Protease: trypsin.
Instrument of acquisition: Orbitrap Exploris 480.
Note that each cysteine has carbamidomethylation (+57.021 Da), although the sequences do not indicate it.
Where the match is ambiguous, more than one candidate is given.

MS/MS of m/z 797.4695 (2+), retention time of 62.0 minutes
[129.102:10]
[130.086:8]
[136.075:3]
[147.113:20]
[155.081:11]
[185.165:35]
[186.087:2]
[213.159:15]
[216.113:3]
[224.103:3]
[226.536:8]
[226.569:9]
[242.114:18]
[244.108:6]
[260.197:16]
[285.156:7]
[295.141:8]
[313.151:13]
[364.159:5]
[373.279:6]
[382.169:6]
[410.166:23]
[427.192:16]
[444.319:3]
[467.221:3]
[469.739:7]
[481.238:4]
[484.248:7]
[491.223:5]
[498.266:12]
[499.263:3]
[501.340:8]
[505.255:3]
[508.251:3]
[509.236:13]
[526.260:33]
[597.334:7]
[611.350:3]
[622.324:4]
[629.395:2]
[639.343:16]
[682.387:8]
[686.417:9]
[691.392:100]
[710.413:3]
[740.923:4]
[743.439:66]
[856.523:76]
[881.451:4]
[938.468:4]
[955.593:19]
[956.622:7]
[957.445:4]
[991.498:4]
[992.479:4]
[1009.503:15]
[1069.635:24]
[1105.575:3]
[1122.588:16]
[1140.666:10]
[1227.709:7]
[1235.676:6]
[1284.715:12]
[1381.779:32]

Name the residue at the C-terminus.
That is lysine (K).

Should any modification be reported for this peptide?
None to report.

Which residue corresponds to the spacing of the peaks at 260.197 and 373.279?
The difference is 113.082, which corresponds to leucine or isoleucine (L/I), residue mass 113.084.

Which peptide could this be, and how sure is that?
1) IVPGSANVIGGQGAIIK - 99%

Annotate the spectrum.
129.102 = y1-H2O; 130.086 = y1-NH3; 147.113 = y1; 155.081 = int PG; 185.165 = a2; 186.087 = int AN; 213.159 = b2; 224.103 = int PGS-H2O; 242.114 = int PGS; 260.197 = y2; 285.156 = int ANV; 313.151 = int PGSA; 373.279 = y3; 427.192 = int PGSAN; 444.319 = y4; 501.340 = y5; 526.260 = int PGSANV; 611.350 = a7; 622.324 = b7-NH3; 629.395 = y6; 639.343 = b7; 682.387 = y15-H2O 2+; 686.417 = y7; 691.392 = y15 2+; 740.923 = y16 2+; 743.439 = y8; 856.523 = y9; 955.593 = y10; 1069.635 = y11; 1140.666 = y12; 1227.709 = y13; 1284.715 = y14; 1381.779 = y15

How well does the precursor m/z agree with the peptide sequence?
The mass error is -0.3 ppm, as the calculated m/z is 797.4698.